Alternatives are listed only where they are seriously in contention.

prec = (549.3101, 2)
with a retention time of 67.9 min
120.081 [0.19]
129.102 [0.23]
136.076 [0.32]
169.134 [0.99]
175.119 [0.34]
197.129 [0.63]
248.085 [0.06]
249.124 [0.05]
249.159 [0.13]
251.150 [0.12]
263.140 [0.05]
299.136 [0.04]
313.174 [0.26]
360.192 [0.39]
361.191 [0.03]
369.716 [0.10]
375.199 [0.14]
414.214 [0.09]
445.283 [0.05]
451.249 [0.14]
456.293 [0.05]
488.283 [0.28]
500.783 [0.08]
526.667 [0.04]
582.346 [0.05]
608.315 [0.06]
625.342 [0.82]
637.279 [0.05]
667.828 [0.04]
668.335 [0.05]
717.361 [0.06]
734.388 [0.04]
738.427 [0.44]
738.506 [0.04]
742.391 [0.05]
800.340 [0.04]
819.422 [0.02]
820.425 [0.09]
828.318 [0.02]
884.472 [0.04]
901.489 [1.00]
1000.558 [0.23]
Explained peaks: 175.119 y(1) | 375.199 y(3) | 488.283 y(4) | 625.342 y(5) | 313.174 y(5)²⁺ | 738.427 y(6) | 369.716 y(6)²⁺ | 901.489 y(7) | 451.249 y(7)²⁺ | 1000.558 y(8) | 500.783 y(8)²⁺ | 197.129 b(2) | 360.192 b(3) | 608.315 y(5)-NH3 | 169.134 a(2) | 251.150 internal-IH | 263.140 internal-VY | 414.214 internal-YIH | 136.076 Imm-Y
Peptide call: PVYIHLAER
Conf.: 0.99
Modifications: none | Mass error: +2.5 ppm | Intensity explained: 82% | Protein: Acetyl-CoA carboxylase 1 (ACACA, Q13085) | Species: Homo sapiens | Residues the ladder does not order: A7-E8

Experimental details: The sample was sourced from Homo sapiens. Sample details: strain: MDA-MB-231; material: cell lysate; extract: RNA pull-down with biotinylated antisense probe, on-bead tryptic digest. The protease here was trypsin. Acquisition: HCD on Orbitrap Exploris 480.